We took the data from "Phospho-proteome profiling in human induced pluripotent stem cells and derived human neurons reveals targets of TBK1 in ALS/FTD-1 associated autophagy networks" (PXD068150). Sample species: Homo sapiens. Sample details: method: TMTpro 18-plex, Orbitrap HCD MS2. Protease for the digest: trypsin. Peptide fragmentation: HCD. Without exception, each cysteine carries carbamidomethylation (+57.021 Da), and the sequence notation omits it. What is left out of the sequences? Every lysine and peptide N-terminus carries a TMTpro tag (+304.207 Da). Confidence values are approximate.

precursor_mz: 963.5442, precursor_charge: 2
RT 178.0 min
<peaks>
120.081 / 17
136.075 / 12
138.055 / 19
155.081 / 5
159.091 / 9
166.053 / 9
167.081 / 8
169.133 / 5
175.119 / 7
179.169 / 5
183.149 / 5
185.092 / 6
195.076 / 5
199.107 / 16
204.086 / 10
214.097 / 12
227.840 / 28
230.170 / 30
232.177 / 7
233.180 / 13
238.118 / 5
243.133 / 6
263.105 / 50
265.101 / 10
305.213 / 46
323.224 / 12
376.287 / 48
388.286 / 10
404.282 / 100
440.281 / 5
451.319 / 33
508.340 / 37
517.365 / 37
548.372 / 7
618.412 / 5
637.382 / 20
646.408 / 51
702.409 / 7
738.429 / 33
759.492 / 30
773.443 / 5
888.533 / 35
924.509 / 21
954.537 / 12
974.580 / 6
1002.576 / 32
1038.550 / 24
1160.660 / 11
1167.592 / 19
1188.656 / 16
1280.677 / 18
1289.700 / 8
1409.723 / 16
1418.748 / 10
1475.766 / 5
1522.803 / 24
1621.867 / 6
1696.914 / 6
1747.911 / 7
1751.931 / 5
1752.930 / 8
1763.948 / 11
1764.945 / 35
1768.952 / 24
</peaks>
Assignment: VIELENWTEGK
Estimated confidence: near certain, 99%
PTMs: only the fixed ones; Formula: C75[13C]14H142N16[15N]4O26; Mass error: -0.9 ppm; Bonds covered: 10 of 10; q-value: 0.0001; Source protein: Ethylmalonyl-CoA decarboxylase (ECHDC1, Q9NTX5); Taxon: Homo sapiens; Measured neutral mass: 1925.074 Da
Interpreted peaks: 404.282 b1+; 646.408 b3+; 376.287 a1+; 305.213 cleaved tag; 508.340 y2+; 517.365 b2+; 888.533 b5+; 738.429 y4+; 451.319 y1+; 1002.576 b6+; 759.492 b4+; 1038.550 y6+; 1522.803 y10+; 924.509 y5+; 637.382 y3+; 1167.592 y7+; 1280.677 y8+; 1409.723 y9+; 1188.656 b7+; 954.537 p-H2O++; 1160.660 a7+; 1418.748 b9+; 159.091 immonium W; 1289.700 b8+; 243.133 internal IE; 974.580 a6+; 618.412 a3+; 1475.766 b10+